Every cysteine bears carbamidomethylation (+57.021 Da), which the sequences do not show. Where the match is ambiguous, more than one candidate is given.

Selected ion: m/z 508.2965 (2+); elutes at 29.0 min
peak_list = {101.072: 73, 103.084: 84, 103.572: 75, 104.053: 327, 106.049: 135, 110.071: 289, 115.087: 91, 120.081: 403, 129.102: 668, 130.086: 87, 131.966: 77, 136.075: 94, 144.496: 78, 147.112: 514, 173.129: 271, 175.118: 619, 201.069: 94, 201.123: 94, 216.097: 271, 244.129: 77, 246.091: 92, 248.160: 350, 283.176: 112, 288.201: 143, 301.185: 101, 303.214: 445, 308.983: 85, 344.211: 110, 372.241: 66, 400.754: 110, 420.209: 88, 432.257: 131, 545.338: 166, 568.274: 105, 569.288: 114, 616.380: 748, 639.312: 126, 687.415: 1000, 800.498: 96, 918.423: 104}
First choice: AGSLAALEKR
Confidence: near certain
Modifications: none
Matched intensity: 47%
Backbone bonds with an ion: 7 of 9
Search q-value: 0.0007
Species: Homo sapiens
Observed mass: 1014.578 Da
Marked peaks:
mz,ion
175.118,y1
303.214,y2
432.257,y3
545.338,y4
616.380,y5
687.415,y6
344.211,y6++
800.498,y7
400.754,y7++
216.097,b3
101.072,a2
173.129,int SL-CO
201.123,int SL

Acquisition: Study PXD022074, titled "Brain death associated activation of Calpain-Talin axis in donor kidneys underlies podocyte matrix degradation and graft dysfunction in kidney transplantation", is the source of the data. Origin (species): Homo sapiens. The sample: run type: fraction series; material: kidney cortex biopsy, pooled; fraction: gel slice 07. The peptides result from digestion with trypsin. Instrument for these spectra: Q Exactive HF.